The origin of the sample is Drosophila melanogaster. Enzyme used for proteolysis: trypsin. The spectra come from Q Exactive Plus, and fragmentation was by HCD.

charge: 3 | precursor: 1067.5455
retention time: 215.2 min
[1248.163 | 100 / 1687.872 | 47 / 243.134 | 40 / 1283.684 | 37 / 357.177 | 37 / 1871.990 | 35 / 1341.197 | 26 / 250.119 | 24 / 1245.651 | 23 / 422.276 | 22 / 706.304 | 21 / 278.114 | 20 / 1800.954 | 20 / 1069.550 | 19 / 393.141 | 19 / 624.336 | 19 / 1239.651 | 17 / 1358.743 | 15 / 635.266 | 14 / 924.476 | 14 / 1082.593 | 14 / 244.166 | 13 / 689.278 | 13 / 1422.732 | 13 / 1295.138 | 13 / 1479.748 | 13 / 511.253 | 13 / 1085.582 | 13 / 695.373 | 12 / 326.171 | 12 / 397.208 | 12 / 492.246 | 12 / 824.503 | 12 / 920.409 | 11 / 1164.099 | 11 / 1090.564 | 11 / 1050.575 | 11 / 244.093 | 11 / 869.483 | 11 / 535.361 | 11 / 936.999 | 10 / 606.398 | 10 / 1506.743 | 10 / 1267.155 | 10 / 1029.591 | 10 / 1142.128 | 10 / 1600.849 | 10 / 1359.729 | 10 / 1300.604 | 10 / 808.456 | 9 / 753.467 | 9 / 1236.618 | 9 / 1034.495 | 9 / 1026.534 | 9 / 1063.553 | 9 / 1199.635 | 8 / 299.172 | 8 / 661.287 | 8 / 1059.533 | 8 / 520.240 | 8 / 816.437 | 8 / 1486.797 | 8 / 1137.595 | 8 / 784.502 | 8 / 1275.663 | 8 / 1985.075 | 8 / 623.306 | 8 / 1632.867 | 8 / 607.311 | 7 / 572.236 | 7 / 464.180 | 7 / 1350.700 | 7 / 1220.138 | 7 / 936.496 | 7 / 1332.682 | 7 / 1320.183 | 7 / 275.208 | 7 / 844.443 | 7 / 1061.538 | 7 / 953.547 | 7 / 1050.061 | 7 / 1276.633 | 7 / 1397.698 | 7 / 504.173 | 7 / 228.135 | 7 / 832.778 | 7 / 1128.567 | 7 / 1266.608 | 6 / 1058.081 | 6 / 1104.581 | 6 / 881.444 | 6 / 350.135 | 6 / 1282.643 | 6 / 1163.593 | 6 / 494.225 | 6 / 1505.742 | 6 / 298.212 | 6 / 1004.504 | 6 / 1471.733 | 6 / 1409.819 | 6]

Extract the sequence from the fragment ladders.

The precursor m/z of 1067.5455 at charge 3+ translates to a neutral mass of 3199.615 Da.

y series, read from the C-terminus, starting from water plus a proton (19.018):
y2 275.208: +256.190 = perhaps K + K
y3 422.276: +147.068 = F
y4 535.361: +113.085 = L/I
y5 606.398: +71.037 = A
y6 753.467: +147.069 = F
y7 824.503: +71.036 = A
y8 953.547: +129.044 = E
y9 1082.593: +129.046 = E
y10 1245.651: +163.058 = Y
y11 1358.743: +113.092 = L/I
y12 1486.797: +128.054 = Q
y13 1600.849: +114.052 = N
y14 1687.872: +87.023 = S
y15 1800.954: +113.082 = L/I
y16 1871.990: +71.036 = A
y17 1985.075: +113.085 = L/I
The whole peptide (MH+) lies 1215.55 above the last y ion, matching an unresolved gap

b ions, from the N-terminus, starting at a proton (1.007):
b2 243.134: +242.127 = perhaps E + L/I, or K + N (order unknown)
b3 357.177: +114.043 = N
b4 520.240: +163.063 = Y
b5 635.266: +115.026 = D
b6 706.304: +71.038 = A

From b 706.304, y 1985.075 and the neutral mass: 510.25 = an unresolved gap

Putting the steps together: {242.127}NYDA{510.25}LALSNQLYEEAFALF{256.190}. This is not a full sequence. L = Leu or Ile.

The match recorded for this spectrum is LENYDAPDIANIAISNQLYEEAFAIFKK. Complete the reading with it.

Gap 242.127 -> LE (242.127)
Gap 510.25 -> PDIAN (510.244)
Gap 256.190 -> KK (256.190)
Whole peptide: calculated 3199.608 Da, measured 3199.615.

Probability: 99%
Fragment annotation: 275.208 is y2, 422.276 is y3, 535.361 is y4, 606.398 is y5, 753.467 is y6, 824.503 is y7, 953.547 is y8, 1082.593 is y9, 1245.651 is y10, 1358.743 is y11, 1486.797 is y12, 1600.849 is y13, 1687.872 is y14, 844.443 is y14(2+), 1800.954 is y15, 1871.990 is y16, 936.496 is y16(2+), 1985.075 is y17, 1050.061 is y18(2+), 1085.582 is y19(2+), 1142.128 is y20(2+), 1199.635 is y21(2+), 1248.163 is y22(2+), 1283.684 is y23(2+), 1341.197 is y24(2+), 1422.732 is y25(2+), 1479.748 is y26(2+), 243.134 is b2, 357.177 is b3, 520.240 is b4, 635.266 is b5, 706.304 is b6, 1239.651 is y22-NH3(2+), 1332.682 is y24-NH3(2+), 689.278 is b6-NH3, 492.246 is a4, 1061.538 is prec-H2O(3+), 228.135 is internal-NI, 244.093 is internal-EN, 250.119 is internal-NY-CO, 278.114 is internal-NY, 298.212 is internal-IAI, 299.172 is internal-IAN, 326.171 is internal-PDI, 350.135 is internal-YDA, 393.141 is internal-NYD, 397.208 is internal-APDI, 464.180 is internal-NYDA, 511.253 is internal-PDIAN, 624.336 is internal-PDIANI, 936.999 is y16(2+) M+1